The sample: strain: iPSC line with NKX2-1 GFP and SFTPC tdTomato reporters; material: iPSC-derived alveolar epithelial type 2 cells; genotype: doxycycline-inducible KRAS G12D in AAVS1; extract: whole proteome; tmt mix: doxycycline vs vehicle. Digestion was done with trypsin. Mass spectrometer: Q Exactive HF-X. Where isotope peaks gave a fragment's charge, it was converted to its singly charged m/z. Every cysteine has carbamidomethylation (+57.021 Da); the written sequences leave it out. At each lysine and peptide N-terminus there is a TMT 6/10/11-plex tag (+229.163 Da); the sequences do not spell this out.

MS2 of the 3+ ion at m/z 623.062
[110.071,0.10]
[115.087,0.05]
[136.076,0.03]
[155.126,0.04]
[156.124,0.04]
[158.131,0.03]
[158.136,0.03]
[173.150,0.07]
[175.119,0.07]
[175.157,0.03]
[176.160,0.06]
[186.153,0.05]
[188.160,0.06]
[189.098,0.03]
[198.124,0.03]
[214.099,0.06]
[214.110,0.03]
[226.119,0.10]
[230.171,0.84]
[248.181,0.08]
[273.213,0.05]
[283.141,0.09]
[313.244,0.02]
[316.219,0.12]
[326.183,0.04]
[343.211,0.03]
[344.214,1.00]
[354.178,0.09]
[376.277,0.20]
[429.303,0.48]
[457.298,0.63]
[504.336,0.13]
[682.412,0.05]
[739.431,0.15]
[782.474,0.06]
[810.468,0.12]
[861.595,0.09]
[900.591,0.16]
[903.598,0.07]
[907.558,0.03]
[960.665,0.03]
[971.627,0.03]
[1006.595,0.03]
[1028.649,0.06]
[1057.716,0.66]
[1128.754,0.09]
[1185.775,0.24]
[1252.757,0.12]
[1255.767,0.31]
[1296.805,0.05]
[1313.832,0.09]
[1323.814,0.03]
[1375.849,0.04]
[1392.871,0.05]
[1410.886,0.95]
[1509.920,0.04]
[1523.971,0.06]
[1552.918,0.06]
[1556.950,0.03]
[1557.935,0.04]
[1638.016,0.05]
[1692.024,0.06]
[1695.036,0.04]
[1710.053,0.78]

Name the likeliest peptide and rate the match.
NIPQGAPVKQK
Chance of being right: 0.99

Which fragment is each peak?
b1 344.214, y9 1410.886, tag ion 230.171, y5 1057.716, b2 457.298, a2 429.303, y7 1185.775, y1 376.277, b5 739.431, y2 504.336, a1 316.219, b6 810.468, PQ internal 226.119, PQGA internal 354.178, y6 1128.754, PQG internal 283.141, y8 1313.832, y3 861.595, y10 1523.971, a6 782.474, b4 682.412, y8-NH3 1296.805, y4 960.665, PQ-CO internal 198.124, b8 1006.595

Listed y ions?
y1, y2, y3, y4, y5, y6, y7, y8, y9 and y10.